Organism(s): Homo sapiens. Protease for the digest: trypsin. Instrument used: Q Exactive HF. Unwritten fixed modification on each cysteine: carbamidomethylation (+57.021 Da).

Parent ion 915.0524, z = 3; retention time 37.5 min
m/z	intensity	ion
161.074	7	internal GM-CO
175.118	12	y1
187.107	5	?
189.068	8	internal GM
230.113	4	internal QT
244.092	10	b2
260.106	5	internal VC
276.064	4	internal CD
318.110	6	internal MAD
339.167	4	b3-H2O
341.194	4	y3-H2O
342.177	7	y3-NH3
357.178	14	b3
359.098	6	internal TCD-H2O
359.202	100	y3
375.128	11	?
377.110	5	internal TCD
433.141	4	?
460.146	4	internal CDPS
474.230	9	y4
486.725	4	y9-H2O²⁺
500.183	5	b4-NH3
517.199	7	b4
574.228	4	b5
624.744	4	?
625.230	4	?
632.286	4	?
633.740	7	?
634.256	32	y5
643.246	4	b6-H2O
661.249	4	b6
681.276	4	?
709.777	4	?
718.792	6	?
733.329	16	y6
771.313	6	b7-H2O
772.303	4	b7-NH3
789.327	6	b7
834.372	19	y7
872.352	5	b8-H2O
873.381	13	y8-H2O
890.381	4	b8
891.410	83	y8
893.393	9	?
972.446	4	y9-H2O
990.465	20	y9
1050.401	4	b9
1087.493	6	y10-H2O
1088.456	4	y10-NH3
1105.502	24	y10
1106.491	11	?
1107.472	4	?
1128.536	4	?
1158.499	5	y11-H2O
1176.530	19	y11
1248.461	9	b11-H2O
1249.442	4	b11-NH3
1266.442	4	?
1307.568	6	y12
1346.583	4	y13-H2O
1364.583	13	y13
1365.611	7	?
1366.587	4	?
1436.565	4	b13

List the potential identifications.
QDLCGSQTCDTLGMADVGTVCDPSR - 0.99

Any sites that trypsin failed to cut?
The peptide contains none.

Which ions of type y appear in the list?
y1, y3, y4, y5, y6, y7, y8, y9, y10, y11, y12 and y13.

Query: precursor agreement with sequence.
With a calculated m/z of 915.0524, the error comes to 0.0 ppm.